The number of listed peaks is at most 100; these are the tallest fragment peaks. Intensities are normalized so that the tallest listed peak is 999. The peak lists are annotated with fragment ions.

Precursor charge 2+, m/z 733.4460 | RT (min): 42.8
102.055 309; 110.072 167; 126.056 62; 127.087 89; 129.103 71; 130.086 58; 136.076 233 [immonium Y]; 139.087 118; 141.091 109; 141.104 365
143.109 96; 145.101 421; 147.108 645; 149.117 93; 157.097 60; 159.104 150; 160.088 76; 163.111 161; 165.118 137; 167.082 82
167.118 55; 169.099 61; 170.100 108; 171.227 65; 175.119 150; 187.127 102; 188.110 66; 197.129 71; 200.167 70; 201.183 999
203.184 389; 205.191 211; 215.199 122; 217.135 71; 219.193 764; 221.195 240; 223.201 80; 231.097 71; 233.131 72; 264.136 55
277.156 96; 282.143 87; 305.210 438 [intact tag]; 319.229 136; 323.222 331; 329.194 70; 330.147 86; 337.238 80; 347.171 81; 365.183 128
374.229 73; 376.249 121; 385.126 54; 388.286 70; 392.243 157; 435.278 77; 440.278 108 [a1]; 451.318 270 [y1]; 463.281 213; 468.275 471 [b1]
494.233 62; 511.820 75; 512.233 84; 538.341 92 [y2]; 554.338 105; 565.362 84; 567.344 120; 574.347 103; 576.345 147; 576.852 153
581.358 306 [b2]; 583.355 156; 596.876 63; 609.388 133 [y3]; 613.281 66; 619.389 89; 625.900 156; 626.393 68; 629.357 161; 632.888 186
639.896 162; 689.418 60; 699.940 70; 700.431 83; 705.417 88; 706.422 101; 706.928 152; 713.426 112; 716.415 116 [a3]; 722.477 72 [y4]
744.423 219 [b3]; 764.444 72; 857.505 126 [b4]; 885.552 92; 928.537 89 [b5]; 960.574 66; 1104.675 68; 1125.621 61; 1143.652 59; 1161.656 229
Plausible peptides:
1) [+304.2054]-YLYLASK[+304.2054], probability 98%
Modifications: an iTRAQ 8-plex tag on the N-terminus and an iTRAQ 8-plex tag on K7
Chemical formula: C56[13C]14H112N14[15N]2O17
Precursor error: -1.9 ppm
Matched intensity: 18%
Bonds covered: 6 of 6
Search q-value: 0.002
Residues the ladder does not order: none

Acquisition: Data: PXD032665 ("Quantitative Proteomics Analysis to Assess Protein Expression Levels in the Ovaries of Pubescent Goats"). Organism(s): Capra hircus. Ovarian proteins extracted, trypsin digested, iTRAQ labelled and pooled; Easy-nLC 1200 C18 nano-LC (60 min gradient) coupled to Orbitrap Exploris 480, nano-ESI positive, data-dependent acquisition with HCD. Sample conditions: strain: Anhui white goat; material: ovary; itraq mix: prepubertal and pubertal ovaries. The peptides come from proteins digested with trypsin.